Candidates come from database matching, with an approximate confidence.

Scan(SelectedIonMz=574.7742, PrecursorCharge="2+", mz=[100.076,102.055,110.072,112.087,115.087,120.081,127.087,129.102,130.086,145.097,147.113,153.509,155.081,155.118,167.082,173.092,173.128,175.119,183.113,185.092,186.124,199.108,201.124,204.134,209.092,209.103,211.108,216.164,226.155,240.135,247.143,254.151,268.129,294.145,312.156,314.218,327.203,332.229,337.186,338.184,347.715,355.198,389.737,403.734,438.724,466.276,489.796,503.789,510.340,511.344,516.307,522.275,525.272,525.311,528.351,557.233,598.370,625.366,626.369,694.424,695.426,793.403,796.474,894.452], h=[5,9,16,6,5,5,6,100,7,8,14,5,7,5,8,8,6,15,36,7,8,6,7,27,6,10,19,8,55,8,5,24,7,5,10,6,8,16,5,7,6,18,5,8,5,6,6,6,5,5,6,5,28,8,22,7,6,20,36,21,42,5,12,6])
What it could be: unidentified
Observed mass: 1147.534 Da

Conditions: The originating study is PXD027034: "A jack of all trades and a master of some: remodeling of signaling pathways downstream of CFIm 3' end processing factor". Organism(s): Homo sapiens. Sample conditions: material: cultured cells (cell line). The data come from Q Exactive HF.